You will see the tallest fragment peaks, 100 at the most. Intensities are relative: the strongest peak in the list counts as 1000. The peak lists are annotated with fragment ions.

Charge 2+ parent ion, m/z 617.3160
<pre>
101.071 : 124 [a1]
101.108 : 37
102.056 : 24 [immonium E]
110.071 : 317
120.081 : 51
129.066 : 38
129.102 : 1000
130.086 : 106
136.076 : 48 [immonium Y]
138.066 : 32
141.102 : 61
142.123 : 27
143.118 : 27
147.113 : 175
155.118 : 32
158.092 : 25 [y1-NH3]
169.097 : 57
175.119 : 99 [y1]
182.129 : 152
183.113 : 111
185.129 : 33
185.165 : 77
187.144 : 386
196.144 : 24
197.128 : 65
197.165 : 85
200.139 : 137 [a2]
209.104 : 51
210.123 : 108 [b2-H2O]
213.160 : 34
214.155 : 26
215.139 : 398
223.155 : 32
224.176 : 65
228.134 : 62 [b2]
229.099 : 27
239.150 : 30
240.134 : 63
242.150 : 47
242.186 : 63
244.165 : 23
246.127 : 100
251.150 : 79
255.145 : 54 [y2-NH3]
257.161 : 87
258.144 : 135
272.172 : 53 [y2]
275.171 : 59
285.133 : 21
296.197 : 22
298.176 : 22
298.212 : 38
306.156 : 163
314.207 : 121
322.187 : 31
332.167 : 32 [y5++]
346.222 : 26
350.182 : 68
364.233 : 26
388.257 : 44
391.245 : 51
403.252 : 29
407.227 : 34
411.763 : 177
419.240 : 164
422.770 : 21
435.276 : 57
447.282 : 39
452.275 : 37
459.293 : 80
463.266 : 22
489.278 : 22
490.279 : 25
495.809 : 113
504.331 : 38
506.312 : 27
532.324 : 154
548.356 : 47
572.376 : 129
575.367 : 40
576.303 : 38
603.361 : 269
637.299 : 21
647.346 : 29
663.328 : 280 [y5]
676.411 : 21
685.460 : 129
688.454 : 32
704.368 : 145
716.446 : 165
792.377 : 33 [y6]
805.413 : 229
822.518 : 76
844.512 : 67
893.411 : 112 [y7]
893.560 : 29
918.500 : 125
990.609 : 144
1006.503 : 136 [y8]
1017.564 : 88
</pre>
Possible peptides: {"QVITEPMYPR": "fairly high"}
Modifications: none
Calculated mass: 1232.6223 Da
Precursor mass error: -4.0 ppm
Taxon: Neurospora crassa
Precursor neutral mass: 1232.617 Da

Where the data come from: Organism of origin: Neurospora crassa. Conditions of this sample: strain: FGSC 2489; genotype: wild type; medium: Vogel's salts, pre-grown on 2% sucrose; treatment: glucomannodextrins; dose: 2 mM; time: 2 minute. enzyme=trypsin. Acquisition instrument: Q Exactive.